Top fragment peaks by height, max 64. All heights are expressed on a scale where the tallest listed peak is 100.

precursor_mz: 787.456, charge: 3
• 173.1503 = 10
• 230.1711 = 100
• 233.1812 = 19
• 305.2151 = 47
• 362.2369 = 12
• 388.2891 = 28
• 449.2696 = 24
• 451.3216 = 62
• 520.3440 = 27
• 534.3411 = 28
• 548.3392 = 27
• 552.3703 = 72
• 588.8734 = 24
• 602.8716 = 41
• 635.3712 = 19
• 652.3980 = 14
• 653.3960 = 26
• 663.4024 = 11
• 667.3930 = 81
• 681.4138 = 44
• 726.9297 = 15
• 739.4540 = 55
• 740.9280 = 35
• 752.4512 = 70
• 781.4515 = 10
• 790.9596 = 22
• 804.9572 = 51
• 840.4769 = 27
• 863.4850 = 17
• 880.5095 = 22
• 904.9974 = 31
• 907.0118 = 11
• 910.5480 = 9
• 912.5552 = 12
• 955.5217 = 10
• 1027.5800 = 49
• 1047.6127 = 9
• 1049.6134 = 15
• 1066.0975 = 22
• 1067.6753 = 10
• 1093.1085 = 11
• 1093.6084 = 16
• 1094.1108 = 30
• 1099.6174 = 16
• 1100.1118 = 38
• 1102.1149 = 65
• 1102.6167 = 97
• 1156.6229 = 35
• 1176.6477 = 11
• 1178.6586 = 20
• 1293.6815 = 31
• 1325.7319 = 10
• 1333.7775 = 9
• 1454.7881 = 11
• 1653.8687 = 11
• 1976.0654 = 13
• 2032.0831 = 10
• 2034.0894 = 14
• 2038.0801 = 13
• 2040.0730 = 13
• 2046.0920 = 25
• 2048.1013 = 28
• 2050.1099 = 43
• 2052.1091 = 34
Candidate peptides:
1. [TMTpro]-GSVSK[TMTpro]HEFQAETK[TMTpro] (99%)
Matched intensity: 49% | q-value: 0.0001 | Source protein: Heat shock protein 75 kDa, mitochondrial (Trap1, Q9CQN1) | Taxon: Mus musculus | Residues whose order the peaks leave open: none
Ion assignments: 451.3216 [y1]; 552.3703 [y2]; 681.4138 [y3]; 752.4512 [y4]; 880.5095 [y5]; 1027.5800 [y6]; 1156.6229 [y7]; 1293.6815 [y8]; 907.0118 [y10^2+]; 362.2369 [b1]; 449.2696 [b2]; 548.3392 [b3]; 635.3712 [b4]; 1067.6753 [b5]; 534.3411 [b5^2+]; 602.8716 [b6^2+]; 1333.7775 [b7]; 667.3930 [b7^2+]; 740.9280 [b8^2+]; 804.9572 [b9^2+]; 840.4769 [b10^2+]; 904.9974 [b11^2+]; 955.5217 [b12^2+]; 663.4024 [y3-H2O]; 520.3440 [a3]; 781.4515 [p-H2O^3+]; 305.2151 [whole tag]

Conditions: Origin (species): Mus musculus. Experimental condition: run type: fraction series; material: liver; fraction: 48. Peptides were produced with trypsin as the protease. Measured on Orbitrap Exploris 480 (HCD).